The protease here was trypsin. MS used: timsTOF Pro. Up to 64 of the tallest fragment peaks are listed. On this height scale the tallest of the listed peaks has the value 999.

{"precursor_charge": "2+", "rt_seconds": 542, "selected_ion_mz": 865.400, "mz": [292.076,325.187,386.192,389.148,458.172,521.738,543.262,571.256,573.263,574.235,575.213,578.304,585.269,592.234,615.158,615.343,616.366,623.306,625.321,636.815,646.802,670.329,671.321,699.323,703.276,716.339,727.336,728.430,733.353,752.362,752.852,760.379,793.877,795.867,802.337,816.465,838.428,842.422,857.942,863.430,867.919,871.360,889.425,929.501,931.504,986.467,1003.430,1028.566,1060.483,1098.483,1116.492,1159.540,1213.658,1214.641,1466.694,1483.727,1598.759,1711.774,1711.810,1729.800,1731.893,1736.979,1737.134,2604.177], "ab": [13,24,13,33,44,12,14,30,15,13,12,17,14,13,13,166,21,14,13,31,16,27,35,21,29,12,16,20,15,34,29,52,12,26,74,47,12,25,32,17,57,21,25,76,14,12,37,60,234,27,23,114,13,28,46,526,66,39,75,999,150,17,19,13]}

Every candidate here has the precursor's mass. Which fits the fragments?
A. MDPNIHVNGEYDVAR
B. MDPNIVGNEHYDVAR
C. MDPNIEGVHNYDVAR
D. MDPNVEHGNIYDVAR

The answer is B. Matching the b and y ions to the spectrum gives 8 for A, 12 for B, 7 for C and 5 for D.

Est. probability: 0.99
Fragment matches:
internal-PNI: 325.19
b4+: 458.17
y9-H2O++: 521.74
a5+: 543.26
b5+: 571.26
y5+: 623.31
y11++: 636.82
b6+: 670.33
b7+: 727.34
y13-H2O++: 733.35
y6+: 760.38
y7+: 889.43
y9+: 1060.48
y10+: 1159.54
y13-NH3+: 1466.69
y13+: 1483.73
y14+: 1598.76
precursor+: 1729.80